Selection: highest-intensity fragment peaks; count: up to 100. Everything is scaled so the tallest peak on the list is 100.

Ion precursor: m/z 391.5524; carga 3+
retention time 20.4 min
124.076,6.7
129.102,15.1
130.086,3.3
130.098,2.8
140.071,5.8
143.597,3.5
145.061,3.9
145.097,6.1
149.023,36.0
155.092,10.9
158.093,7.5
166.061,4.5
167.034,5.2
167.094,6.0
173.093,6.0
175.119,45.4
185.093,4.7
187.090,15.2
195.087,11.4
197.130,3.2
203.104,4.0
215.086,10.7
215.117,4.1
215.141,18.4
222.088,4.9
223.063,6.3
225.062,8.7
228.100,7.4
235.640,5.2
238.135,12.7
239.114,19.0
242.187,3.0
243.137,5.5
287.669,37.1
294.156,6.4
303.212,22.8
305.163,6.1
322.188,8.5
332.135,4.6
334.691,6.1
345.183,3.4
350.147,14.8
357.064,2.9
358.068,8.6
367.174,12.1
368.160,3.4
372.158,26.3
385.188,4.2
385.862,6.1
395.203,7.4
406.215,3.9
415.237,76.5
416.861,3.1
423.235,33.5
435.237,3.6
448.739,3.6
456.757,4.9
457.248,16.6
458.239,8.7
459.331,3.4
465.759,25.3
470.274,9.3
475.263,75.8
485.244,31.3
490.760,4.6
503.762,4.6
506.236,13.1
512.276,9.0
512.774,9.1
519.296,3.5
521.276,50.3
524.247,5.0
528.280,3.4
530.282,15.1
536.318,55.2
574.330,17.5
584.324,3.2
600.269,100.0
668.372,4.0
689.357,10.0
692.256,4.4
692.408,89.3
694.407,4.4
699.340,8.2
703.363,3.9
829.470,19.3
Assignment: IETHK[Formyl]LTFR
Confidence: 90%
Elemental formula: C53H85N15O15 | Calculated mass: 1171.6350 Da | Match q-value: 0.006 | Species: Homo sapiens | Precursor neutral mass: 1171.635 Da
Fragment matches: 175.119 -> y1, 322.188 -> y2, 423.235 -> y3, 536.318 -> y4, 692.408 -> y5, 829.470 -> y6, 415.237 -> y6(2+), 465.759 -> y7(2+), 530.282 -> y8(2+), 243.137 -> b2, 158.093 -> y1-17, 305.163 -> y2-17, 519.296 -> y4-17, 456.757 -> y7-18(2+), 457.248 -> y7-17(2+), 521.276 -> y8-18(2+), 490.760 -> b8-18(2+), 215.141 -> a2, 395.203 -> int THK[Formyl], 524.247 -> int ETHK[Formyl]

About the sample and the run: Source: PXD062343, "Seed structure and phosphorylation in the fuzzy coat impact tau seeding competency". Sample organism: Homo sapiens. In vitro kinase reaction (2.5 h, 30 °C); SDS-PAGE band excised, reduced, alkylated, in-gel trypsin digest; nano C18 LC (30 min gradient) on Orbitrap Exploris 480, DDA with HCD; phosphosite search with Proteome Discoverer. Conditions of this sample: treatment: GSK3 beta + SAPK4 (MAPK13) + CK1 delta kinases. Enzyme: trypsin. Acquired on Orbitrap Exploris 480 with HCD.